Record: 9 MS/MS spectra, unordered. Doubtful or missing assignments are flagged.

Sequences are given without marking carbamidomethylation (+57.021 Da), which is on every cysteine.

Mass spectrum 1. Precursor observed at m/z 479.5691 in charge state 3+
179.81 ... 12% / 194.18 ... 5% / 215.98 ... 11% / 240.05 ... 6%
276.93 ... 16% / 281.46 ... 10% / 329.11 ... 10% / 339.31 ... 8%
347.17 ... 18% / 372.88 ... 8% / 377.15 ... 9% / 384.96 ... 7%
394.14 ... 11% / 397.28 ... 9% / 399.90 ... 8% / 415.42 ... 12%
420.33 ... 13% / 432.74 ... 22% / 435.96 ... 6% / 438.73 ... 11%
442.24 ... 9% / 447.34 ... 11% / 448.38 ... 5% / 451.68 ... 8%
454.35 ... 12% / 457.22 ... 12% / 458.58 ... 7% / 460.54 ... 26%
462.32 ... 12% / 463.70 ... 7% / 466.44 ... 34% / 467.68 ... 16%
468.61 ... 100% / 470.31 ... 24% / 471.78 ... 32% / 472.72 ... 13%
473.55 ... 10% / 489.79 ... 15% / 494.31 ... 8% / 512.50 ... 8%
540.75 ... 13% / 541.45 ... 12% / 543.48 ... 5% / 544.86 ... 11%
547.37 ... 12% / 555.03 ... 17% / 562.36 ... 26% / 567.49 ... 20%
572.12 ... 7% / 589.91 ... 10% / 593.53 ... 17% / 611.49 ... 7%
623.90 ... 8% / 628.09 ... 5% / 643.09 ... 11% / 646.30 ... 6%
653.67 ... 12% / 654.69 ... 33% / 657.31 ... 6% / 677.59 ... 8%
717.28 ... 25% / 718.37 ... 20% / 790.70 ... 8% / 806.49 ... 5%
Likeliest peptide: unassigned

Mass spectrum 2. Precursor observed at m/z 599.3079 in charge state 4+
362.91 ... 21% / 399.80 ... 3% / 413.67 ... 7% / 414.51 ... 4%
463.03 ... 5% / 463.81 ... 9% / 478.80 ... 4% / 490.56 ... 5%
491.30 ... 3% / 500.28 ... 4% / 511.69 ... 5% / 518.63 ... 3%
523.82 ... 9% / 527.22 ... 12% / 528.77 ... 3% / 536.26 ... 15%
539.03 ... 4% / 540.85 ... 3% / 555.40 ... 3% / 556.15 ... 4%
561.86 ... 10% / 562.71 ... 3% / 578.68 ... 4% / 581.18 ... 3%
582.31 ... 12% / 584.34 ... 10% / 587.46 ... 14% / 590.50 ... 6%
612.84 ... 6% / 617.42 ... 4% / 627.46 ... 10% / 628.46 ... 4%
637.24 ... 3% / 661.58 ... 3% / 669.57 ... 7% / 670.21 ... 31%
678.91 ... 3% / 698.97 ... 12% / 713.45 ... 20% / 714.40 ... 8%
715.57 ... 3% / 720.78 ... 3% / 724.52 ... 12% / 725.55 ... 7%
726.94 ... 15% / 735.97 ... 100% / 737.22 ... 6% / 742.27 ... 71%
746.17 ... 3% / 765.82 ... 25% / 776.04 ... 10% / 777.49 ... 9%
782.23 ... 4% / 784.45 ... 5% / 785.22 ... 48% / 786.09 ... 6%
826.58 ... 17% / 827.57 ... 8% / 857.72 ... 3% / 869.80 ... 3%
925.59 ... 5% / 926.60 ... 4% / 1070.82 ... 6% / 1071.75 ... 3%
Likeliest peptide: unknown

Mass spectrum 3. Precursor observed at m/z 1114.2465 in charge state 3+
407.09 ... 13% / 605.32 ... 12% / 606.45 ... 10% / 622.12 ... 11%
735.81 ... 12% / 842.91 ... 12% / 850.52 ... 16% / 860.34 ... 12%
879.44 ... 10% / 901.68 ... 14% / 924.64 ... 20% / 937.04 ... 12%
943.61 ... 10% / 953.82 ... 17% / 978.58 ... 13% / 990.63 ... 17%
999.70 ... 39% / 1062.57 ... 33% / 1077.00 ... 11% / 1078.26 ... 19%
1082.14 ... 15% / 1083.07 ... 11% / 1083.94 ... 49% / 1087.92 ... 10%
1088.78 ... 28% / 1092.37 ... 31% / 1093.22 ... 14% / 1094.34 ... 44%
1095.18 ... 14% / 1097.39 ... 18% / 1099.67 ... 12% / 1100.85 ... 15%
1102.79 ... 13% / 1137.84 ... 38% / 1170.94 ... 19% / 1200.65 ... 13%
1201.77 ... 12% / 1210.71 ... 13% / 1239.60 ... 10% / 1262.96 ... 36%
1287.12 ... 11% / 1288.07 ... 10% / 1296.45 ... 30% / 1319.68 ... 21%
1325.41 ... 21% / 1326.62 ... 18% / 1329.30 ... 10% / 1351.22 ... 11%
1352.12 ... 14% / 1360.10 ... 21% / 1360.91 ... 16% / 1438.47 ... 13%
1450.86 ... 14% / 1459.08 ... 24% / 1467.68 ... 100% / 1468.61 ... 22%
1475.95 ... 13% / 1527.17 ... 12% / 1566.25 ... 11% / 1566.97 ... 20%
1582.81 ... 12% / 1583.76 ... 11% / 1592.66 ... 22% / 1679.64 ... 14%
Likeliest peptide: unassigned

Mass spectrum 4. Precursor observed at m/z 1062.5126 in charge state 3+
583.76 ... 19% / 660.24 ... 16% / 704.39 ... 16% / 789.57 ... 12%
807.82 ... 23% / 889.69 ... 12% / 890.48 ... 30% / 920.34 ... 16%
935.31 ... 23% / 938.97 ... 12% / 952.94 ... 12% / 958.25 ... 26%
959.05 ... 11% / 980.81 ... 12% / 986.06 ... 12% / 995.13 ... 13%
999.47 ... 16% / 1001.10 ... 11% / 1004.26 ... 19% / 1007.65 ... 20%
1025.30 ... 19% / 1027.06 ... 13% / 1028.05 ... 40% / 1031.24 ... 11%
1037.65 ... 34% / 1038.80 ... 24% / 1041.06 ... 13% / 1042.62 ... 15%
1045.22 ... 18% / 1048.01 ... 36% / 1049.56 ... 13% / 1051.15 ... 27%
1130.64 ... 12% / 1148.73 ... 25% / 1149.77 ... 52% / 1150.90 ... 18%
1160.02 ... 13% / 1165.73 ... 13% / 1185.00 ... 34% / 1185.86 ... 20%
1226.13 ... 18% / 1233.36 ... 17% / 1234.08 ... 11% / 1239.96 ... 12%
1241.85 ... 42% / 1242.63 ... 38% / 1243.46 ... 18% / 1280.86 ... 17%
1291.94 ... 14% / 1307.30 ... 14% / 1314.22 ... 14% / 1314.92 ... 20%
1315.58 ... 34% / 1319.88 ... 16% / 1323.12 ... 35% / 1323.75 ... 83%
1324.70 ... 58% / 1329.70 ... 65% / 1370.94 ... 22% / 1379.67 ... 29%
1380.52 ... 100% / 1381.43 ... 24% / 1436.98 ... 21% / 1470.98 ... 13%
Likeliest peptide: DAQILYNAGENKWGTDEDKFTEVLCLR (secure, 99%)
Precursor mass error: +0.8 ppm
Matched intensity: 24%
Peak identities: 1241.85 y21++ | 1323.12 y22++ | 1037.65 y8+ | 1185.00 y20++ | 890.48 y7+ | 1379.67 y23++ | 1038.80 y8+ 13C | 935.31 y15++ | 1280.86 y10+ | 999.47 y16++ | 704.39 b6+ | 920.34 y23+++ | 660.24 y5+ | 1165.73 y9+ | 789.57 y6+

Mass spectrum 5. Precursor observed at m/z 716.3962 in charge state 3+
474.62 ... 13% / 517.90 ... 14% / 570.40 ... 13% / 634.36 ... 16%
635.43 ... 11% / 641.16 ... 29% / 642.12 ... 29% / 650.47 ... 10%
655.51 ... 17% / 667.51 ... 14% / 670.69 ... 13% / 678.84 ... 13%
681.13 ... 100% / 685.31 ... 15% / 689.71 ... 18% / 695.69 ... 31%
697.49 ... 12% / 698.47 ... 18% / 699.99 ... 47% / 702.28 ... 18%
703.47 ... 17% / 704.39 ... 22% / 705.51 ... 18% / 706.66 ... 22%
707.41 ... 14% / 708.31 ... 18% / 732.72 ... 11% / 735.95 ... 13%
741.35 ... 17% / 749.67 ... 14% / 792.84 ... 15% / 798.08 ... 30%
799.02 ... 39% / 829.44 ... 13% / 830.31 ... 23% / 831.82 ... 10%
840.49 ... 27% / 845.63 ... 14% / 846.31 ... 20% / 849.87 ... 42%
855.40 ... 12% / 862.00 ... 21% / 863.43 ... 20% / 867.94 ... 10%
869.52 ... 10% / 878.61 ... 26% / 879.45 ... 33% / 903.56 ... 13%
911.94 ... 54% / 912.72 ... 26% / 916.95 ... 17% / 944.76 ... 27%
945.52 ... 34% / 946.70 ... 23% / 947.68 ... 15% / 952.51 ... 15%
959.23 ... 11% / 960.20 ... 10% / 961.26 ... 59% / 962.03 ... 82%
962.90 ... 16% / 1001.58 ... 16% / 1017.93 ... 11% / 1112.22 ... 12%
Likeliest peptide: LIVNLMRPLAYCDAKEIK (secure, 99%)
Precursor mass error: +1.2 ppm
Matched intensity: 16%
Peak identities: 961.26 y16++ | 911.94 y15++ | 798.08 y13++ | 840.49 b7+ | 944.76 b16++ | 863.43 y7+ | 732.72 y12++

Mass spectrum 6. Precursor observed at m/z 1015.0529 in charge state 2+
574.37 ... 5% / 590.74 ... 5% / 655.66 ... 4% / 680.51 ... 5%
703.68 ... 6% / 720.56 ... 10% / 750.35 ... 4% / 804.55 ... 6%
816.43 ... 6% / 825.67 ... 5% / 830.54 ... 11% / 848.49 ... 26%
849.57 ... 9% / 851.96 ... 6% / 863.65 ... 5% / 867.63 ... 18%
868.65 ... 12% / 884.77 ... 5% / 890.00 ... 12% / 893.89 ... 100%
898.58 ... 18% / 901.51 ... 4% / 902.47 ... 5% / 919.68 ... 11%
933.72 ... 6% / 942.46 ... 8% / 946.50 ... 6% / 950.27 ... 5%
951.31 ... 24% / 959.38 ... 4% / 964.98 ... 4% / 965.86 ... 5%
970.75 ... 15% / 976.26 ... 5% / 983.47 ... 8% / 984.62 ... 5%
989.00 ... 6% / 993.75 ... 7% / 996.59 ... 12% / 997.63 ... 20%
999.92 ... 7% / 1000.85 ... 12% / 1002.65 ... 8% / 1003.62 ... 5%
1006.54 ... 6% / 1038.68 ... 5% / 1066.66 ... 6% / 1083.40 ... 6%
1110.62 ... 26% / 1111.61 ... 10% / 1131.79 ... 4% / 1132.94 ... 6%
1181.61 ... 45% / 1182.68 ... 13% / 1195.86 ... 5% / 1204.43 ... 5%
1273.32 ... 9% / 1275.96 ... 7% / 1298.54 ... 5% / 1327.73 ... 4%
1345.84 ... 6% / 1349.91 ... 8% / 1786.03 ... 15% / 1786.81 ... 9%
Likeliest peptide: unknown

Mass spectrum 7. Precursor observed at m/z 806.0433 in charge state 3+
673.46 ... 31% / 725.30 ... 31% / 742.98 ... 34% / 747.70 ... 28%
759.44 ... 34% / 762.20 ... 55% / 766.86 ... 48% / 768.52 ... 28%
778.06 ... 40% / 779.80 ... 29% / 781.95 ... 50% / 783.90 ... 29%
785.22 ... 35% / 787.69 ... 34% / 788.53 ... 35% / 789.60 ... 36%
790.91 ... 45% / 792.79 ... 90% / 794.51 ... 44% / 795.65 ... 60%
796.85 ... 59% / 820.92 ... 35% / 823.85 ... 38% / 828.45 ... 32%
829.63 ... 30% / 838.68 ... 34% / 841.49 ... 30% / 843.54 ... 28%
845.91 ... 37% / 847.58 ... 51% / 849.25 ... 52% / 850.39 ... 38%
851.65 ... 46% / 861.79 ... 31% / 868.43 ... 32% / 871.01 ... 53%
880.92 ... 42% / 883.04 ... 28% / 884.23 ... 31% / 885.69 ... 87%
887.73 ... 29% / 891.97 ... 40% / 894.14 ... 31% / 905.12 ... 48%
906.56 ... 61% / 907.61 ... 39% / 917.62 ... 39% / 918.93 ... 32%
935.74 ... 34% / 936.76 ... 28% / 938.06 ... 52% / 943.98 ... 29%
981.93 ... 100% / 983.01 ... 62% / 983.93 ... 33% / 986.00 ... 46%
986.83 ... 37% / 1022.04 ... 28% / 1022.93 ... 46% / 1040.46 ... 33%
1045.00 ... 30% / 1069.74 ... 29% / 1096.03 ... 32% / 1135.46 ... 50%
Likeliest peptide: none found

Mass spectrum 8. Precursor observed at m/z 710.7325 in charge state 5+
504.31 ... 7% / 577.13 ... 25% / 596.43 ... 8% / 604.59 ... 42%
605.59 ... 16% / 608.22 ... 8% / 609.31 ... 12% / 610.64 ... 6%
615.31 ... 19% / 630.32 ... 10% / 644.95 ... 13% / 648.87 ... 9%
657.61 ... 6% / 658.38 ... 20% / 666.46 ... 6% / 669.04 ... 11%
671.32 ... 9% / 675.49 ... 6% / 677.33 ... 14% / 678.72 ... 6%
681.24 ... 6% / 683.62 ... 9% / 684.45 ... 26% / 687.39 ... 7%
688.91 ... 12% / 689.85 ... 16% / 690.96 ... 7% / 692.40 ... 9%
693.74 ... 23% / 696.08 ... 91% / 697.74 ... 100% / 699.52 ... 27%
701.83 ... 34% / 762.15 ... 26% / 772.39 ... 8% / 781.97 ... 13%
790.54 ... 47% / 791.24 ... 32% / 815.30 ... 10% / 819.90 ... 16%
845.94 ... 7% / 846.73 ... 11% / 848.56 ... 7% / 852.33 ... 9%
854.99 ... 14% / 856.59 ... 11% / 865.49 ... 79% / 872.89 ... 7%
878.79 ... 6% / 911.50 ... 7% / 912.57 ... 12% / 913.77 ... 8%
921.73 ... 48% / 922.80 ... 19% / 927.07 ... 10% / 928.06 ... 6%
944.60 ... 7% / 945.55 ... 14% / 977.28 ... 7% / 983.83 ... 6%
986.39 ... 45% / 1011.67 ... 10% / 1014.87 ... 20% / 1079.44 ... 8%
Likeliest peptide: unassigned

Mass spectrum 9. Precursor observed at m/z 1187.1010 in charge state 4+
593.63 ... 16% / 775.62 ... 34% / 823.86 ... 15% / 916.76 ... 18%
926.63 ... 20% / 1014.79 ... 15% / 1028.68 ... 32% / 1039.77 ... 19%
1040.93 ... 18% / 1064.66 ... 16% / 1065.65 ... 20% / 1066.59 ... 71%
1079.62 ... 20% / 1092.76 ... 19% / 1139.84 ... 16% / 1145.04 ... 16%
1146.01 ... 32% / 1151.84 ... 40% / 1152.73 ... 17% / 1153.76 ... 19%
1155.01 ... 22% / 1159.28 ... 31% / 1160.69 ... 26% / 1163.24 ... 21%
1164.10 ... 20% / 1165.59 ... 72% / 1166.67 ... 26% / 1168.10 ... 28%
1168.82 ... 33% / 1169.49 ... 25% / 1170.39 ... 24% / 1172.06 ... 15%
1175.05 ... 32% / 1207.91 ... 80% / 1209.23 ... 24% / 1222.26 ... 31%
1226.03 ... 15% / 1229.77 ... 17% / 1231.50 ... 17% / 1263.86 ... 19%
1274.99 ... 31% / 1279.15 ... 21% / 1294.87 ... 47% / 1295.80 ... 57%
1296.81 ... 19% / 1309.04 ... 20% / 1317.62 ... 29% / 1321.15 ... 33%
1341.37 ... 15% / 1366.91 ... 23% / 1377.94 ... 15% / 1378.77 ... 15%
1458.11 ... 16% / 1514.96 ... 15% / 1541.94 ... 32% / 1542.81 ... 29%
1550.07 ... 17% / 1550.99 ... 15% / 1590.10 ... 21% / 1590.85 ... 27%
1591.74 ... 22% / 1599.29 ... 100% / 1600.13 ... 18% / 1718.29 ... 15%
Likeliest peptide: no peptide assigned

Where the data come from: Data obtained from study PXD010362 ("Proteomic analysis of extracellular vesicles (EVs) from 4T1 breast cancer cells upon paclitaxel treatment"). The biological source of the sample is Mus musculus. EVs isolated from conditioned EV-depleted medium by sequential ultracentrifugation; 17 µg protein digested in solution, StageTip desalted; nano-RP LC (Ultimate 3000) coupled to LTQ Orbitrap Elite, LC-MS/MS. The experiment used LTQ Orbitrap Elite as its mass spectrometer. Expect fragment mass errors of up to 0.5 m/z.